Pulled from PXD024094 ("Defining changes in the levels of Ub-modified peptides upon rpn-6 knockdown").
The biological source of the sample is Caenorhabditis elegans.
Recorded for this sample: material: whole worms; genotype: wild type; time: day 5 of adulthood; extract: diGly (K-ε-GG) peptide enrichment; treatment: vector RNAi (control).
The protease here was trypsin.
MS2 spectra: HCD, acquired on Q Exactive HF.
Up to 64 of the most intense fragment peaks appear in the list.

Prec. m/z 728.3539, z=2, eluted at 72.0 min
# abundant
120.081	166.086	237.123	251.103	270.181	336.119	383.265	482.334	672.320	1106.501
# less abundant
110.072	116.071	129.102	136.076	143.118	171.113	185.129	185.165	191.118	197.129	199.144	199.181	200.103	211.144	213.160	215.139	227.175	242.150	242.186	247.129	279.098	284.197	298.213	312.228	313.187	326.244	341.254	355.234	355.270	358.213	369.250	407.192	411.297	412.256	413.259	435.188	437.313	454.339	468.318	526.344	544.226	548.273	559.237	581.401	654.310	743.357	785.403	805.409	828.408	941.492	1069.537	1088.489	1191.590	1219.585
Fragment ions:
ion	m/z
y1	166.086
y2	237.123
int(GVL)	270.181
imm. F	120.081
b10	1106.501
a2	251.103
b3	336.119
imm. Y	136.076
b4	435.188
b2	279.098
b11	1219.585
a4	407.192
b5	548.273
int(GIA)	242.150
b7	805.409
int(VLK)	341.254
b10-H2O	1088.489
a11	1191.590
Peptide call: DYGVLKEDEGIAF (firm, 99%)
PTMs: none
Elemental formula: C66H98N14O23
Monoisotopic mass: 1454.6929 Da
Share of listed intensity explained: 47%
Cleavages seen: 8 of 12
Organism: Caenorhabditis elegans
Measured neutral mass: 1454.693 Da
Specificity: one end was not made by the enzyme
Order not shown by the fragments: D1-Y2, K6-E7, D8-G10